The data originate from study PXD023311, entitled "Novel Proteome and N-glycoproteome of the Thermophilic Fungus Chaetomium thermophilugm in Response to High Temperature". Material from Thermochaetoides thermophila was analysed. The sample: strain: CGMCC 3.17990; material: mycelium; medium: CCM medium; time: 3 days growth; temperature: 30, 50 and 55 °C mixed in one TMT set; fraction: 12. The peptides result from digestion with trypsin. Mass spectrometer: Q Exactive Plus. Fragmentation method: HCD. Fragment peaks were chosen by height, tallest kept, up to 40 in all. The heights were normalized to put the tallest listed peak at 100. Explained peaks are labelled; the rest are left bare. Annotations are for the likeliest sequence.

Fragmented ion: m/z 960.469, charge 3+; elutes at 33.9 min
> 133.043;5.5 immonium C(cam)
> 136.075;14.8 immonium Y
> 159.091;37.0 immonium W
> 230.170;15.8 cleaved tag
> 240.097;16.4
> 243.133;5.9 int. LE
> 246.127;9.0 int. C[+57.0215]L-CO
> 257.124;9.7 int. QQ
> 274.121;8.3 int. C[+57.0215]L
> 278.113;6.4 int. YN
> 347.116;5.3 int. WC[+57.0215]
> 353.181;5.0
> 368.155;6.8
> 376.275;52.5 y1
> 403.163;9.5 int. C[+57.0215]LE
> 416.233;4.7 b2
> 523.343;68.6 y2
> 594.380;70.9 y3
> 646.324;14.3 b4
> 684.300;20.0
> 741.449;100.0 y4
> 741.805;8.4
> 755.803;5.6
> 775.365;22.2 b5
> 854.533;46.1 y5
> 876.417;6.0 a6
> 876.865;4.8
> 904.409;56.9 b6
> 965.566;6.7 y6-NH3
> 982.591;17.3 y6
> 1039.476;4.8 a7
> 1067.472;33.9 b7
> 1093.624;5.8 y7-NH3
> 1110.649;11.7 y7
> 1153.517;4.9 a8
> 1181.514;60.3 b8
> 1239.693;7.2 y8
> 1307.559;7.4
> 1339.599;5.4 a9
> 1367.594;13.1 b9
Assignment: [+229.1629]-GETEEEYNWC[+57.0215]LEQQLFAFK[+229.1629] (prob. 0.99)
Modifications: a TMT 6/10/11-plex tag on the N-terminus, carbamidomethylation on C10 and a TMT 6/10/11-plex tag on K19
Monoisotopic mass: 2878.3889 Da
Share of listed intensity explained: 91%
Bond coverage: 15 of 18
Organism: Chaetomium thermophilum